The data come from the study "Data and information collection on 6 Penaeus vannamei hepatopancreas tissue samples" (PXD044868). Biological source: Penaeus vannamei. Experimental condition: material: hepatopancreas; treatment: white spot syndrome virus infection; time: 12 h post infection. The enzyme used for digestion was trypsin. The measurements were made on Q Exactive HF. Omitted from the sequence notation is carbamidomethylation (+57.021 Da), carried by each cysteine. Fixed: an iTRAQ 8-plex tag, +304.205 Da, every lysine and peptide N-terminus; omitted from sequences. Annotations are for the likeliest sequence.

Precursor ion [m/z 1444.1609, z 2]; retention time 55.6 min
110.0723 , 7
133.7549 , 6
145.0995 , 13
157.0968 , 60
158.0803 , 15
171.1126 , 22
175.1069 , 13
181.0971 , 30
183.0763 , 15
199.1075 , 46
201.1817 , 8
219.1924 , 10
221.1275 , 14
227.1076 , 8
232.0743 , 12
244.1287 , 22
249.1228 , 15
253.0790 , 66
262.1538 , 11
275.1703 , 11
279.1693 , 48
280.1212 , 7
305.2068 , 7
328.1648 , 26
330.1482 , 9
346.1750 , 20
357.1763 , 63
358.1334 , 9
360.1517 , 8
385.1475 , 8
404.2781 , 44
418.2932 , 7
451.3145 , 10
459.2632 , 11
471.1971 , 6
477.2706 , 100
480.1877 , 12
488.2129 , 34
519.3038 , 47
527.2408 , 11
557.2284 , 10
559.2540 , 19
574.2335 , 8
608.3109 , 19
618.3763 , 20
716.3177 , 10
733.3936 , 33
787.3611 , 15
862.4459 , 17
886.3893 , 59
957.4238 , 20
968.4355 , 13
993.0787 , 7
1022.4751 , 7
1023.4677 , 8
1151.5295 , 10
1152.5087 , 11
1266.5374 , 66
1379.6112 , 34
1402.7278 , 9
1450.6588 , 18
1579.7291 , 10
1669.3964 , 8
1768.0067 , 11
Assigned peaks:
279.1693  y2 +FL
477.2706  y4 +PT
608.3109  y5 +M
404.2781  b1 +V
519.3038  b2 +D
618.3763  b3 +V
733.3936  b4 +D
862.4459  b5 +E
1022.4751  b6 +C
1151.5295  b7 +E
1266.5374  b8 +D
1379.6112  b9 +I
1450.6588  b10 +A
459.2632  y4-H2O
328.1648  internal PTF-H2O
330.1482  internal MPT
346.1750  internal PTF
358.1334  internal QDN
Potential peptides: {"VDVDECEDIAQDNQIACMPTFL": "secure"}
PTMs: only the fixed ones
Elemental formula: C114[13C]7H191N30[15N]O44S3
Precursor mass error: +1.5 ppm
Peptide ends: one end was not made by the enzyme